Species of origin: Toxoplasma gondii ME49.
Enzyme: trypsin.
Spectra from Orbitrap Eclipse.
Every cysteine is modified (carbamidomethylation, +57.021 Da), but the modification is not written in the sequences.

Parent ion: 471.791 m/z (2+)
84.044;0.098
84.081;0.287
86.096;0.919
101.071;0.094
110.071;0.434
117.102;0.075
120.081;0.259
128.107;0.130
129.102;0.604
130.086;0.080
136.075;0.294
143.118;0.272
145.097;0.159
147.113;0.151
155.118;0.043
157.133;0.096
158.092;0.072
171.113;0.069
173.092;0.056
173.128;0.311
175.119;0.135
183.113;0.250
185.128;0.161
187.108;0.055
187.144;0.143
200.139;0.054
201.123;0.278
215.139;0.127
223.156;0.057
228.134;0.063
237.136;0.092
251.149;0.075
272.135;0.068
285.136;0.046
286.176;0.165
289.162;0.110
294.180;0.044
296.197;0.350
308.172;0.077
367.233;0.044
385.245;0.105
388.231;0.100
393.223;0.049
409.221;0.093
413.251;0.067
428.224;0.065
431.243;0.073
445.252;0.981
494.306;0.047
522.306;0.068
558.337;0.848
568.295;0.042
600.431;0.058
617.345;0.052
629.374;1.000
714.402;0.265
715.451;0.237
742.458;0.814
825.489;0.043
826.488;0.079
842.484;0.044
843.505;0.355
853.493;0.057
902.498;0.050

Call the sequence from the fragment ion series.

The precursor's neutral mass is 941.567 Da, given m/z 471.791 and charge 2+.

y series, read from the C-terminus, starting from water plus a proton (19.018):
y1 175.119: +156.101 = R
y? 289.162: +114.043 = perhaps N, or G + G
y? 388.231: +99.069 = V
y? 445.252: +57.021 = G
y? 558.337: +113.085 = L/I
y? 629.374: +71.037 = A
y? 742.458: +113.084 = L/I
y? 843.505: +101.047 = T
Step from the last y ion to MH+: 99.07 = V

b ions: N-terminus first, starting mass one proton (1.007):
b2 201.123: +200.116 = a gap, perhaps L/I + S, or T + V
b4 385.245: +184.122 = a gap, perhaps A + L/I

These steps get as far as VTLALGV[114.043]R, leaving the gaps open. I and L are not distinguished.

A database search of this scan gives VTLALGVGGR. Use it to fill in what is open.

114.043: GG, 114.043 by calculation
Total: 941.566 Da calculated, 941.567 Da from the precursor.

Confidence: secure, 99%
Peak labels:
ion	m/z
y1 +R	175.12
y3 +GG	289.16
y4 +V	388.23
y5 +G	445.25
y6 +L	558.34
y7 +A	629.37
y8 +L	742.46
y9 +T	843.51
b2 +VT	201.12
b4 +LA	385.25
y1-NH3	158.09
y3-NH3	272.14
y5-NH3	428.22
y9-H2O	825.49
y9-H2O(2+)	413.25
b2-H2O	183.11
b3-H2O	296.20
b4-H2O	367.23
a2	173.13
LG-CO internal	143.12
LA-CO internal	157.13
LG internal	171.11
LA internal	185.13
TL-CO internal	187.14
TL internal	215.14
TLA internal	286.18
immonium L/I	86.10
Likely co-fragmented peptide: TAVHLLATAYKPSVHFK/4 at m/z 471.52, with y1 147.11, b2 173.09, y2 294.18, b4 409.22, y3 431.24, b5 522.31, y5 617.35, y7 842.48